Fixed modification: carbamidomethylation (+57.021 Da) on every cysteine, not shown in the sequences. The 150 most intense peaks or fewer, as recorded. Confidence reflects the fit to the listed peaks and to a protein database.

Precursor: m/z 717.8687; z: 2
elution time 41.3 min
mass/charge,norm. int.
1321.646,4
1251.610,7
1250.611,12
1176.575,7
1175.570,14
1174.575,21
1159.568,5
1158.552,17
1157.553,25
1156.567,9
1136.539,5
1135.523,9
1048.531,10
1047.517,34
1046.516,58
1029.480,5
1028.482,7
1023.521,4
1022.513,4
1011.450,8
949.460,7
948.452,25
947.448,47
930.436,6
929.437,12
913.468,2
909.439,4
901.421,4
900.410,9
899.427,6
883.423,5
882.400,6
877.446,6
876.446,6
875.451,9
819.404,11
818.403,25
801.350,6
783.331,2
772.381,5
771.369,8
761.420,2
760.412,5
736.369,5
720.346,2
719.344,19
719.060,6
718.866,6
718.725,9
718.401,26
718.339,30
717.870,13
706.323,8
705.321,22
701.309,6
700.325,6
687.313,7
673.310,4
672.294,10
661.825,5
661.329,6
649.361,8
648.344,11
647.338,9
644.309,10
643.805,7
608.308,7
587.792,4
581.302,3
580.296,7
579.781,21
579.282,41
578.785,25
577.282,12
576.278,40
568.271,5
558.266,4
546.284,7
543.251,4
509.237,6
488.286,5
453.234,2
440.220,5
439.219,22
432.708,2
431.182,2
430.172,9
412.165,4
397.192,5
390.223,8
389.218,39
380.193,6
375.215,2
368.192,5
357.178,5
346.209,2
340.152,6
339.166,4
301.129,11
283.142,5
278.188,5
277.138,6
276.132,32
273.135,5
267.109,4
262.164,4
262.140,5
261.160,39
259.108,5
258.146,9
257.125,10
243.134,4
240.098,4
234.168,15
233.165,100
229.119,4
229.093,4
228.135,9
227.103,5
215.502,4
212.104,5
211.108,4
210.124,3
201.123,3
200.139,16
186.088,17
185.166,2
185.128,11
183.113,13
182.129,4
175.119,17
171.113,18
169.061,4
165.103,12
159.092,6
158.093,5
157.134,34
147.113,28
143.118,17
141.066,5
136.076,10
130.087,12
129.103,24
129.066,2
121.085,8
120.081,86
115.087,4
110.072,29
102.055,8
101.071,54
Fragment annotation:
147.11: y1+ +K
439.22: y3+ +YE
576.28: y4+ +H
705.32: y5+ +E
818.40: y6+ +L
947.45: y7+ +E
1046.52: y8+ +V
1174.58: y9+ +Q
587.79: y9++
1321.65: y10+ +F
661.33: y10++
261.16: b2+ +LF
389.22: b3+ +Q
488.29: b4+ +V
580.30: b9++
129.10: y1-H2O+
130.09: y1-NH3+
258.15: y2-H2O+
558.27: y4-H2O+
687.31: y5-H2O+
929.44: y7-H2O+
1156.57: y9-H2O+
1157.55: y9-NH3+
578.79: y9-H2O++
579.28: y9-NH3++
233.17: a2+
717.87: p++
200.14: int(QV-CO)
201.12: int(VE-CO)
211.11: int(VE-H2O)
228.14: int(QV)
229.12: int(VE)
243.13: int(EL)
267.11: int(EH)
273.14: int(HY-CO)
301.13: int(HY)
339.17: int(QVE-H2O)
357.18: int(QVE)
380.19: int(LEH)
412.17: int(EHY-H2O)
430.17: int(EHY)
509.24: int(ELEH)
101.07: imm Q
102.06: imm E
110.07: imm H
120.08: imm F
136.08: imm Y
121.09: imm F 13C
234.17: a2+ 13C
262.16: b2+ 13C
390.22: b3+ 13C
440.22: y3+ 13C
577.28: y4+ 13C
579.78: y9-NH3++ 13C
661.83: y10++ 13C
706.32: y5+ 13C
819.40: y6+ 13C
930.44: y7-H2O+ 13C
948.45: y7+ 13C
949.46: y7+ 13C2
1047.52: y8+ 13C
1158.55: y9-NH3+ 13C
1175.57: y9+ 13C
1176.58: y9+ 13C2
Suggested sequence: LFQVELEHYEK [0.99]
Mods: none; Calculated monoisotopic mass: 1433.7191 Da; Error: +2.6 ppm; Share of listed intensity explained: 63%; Bonds covered: 10 of 10; From protein: Proteasome subunit beta (prcB, Q0RLT7); Species: Frankia alni
Likely co-fragmented peptide: AIGGNFDLTAEQAK, charge 2, m/z 717.86; its peaks: b2+ 185.13, y3+ 346.21, y5+ 546.28, y6+ 647.34, y8+ 875.45, y9+ 1022.51

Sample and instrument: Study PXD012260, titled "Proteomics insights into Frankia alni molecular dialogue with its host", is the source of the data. Material from Frankia alni ACN14a was analysed. Conditions of this sample: strain: ACN14a. Enzyme used for proteolysis: trypsin. Mass spectrometer: Q Exactive.